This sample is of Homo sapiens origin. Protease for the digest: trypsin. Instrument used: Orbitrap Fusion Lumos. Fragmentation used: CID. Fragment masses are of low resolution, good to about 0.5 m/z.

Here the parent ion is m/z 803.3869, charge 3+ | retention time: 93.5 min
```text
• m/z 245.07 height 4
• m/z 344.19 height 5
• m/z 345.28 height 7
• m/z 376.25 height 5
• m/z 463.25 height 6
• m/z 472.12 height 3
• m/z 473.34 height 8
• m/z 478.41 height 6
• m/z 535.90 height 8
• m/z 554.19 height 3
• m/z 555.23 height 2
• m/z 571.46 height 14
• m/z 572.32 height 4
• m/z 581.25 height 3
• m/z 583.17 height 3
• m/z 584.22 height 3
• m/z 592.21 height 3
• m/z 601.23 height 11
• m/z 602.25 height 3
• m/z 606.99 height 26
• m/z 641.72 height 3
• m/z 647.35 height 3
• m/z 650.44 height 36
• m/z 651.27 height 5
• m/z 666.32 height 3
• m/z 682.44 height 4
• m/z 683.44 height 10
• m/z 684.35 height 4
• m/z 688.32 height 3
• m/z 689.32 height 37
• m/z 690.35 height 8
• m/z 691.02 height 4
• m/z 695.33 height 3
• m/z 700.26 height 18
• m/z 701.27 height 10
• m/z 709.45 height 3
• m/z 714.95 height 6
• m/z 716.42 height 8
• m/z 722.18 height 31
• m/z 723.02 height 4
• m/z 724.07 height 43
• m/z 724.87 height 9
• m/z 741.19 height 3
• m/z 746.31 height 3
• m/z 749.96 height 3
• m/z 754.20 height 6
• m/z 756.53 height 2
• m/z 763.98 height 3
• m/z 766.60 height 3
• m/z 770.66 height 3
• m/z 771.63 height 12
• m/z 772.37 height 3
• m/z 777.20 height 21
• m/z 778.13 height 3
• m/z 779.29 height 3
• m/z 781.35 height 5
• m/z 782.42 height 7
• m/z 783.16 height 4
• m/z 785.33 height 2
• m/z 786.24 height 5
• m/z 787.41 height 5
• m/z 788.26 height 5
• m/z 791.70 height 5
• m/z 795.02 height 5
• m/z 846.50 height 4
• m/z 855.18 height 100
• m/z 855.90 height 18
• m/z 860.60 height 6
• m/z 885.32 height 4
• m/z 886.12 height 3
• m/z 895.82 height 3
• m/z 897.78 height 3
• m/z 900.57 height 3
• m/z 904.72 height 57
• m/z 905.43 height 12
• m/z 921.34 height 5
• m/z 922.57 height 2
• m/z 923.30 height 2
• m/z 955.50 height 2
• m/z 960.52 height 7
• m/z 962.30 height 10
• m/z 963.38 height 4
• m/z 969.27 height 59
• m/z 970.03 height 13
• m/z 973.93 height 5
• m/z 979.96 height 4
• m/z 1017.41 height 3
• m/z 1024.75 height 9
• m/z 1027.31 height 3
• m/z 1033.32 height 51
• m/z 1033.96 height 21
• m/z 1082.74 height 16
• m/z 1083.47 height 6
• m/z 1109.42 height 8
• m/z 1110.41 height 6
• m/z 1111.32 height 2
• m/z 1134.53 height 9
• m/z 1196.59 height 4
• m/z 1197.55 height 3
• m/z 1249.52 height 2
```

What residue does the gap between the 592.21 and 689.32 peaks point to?
Spacing 97.11 -> proline (P), residue mass 97.05.

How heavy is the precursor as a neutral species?
Using (m/z − 1.00728) × 3, the mass is 2407.139 Da.

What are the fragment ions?
- 376.25: y1 +K(+229.16)
- 463.25: y2 +S
- 592.21: y3 +E
- 689.32: y4 +P
- 955.50: y6 +HE
- 571.46: y8^2 +AD
- 606.99: y9^2 +A
- 650.44: y10^2 +S
- 724.07: y11^2 +F
- 855.18: y13^2 +VY
- 904.72: y14^2 +V
- 969.27: y15^2 +E
- 1033.32: y16^2 +Q
- 1082.74: y17^2 +V
- 722.18: y17^3
- 245.07: b2 +DE
- 344.19: b3 +V
- 472.12: b4 +Q
- 601.23: b5 +E
- 700.26: b6 +V
- 962.30: b8 +VY
- 1109.42: b9 +F
- 1196.59: b10 +S
- 781.35: b7-18
- 602.25: b5 M+1
- 690.35: y4 M+1
- 701.27: b6 M+1
- 963.38: b8 M+1
- 1110.41: b9 M+1
- 1197.55: b10 M+1

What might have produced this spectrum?
DEVQEVVYFSAADHEPESK(+229.16) [very high]

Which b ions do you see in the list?
b2, b3, b4, b5, b6, b8, b9 and b10.

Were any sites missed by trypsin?
None.

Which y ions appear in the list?
y1, y2, y3, y4, y6, y8, y9, y10, y11, y13, y14, y15, y16 and y17.

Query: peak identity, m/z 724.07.
m/z 724.07, ion y11^2, the last 11 residues (FSAADHEPESK), charge 2+.